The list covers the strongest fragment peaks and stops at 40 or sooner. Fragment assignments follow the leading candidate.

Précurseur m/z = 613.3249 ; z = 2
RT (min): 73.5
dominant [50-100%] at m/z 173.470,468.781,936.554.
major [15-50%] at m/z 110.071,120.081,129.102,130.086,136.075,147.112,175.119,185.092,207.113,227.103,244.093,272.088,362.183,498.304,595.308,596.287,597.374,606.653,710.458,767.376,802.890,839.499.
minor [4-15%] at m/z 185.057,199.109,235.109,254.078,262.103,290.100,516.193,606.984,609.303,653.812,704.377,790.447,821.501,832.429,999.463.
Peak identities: 468.781 -> y8(2+), 936.554 -> y8, 129.102 -> y1-H2O, 710.458 -> y6, 227.103 -> int(PE), 498.304 -> y4, 597.374 -> y5, 272.088 -> b3-H2O, 147.112 -> y1, 839.499 -> y7, 110.071 -> Imm-H, 185.092 -> int(SP), 130.086 -> y1-NH3, 516.193 -> b5, 199.109 -> int(PE-CO), 290.100 -> b3, 185.057 -> b2-H2O, 262.103 -> a3
Peptide call: [Formyl]-SSSPELVTHLK (probable, 85%)
Monoisotopic mass: 1224.6350 Da; Error: +0.2 ppm; Bond coverage: 6 of 10; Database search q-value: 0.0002; Protein: Rho GTPase-activating protein 1 (ARHGAP1, Q07960); Position in protein: 49-59; Neutral mass: 1224.635 Da; Residues the ladder does not order: S1-S3, T8-L10

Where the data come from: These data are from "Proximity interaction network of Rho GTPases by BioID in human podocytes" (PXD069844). Sample from Homo sapiens. BioID proximity labelling in immortalized human podocytes with BirA-tagged RhoA, Rac1 and Cdc42 baits. Baits cover wild-type, nucleotide-free and constitutively active forms to map interactors of each nucleotide state. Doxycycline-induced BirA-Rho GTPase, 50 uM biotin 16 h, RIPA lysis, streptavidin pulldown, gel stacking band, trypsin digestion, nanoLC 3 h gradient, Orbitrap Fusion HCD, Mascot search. Proteolysis: trypsin. Mass spectrometer used: Orbitrap Fusion.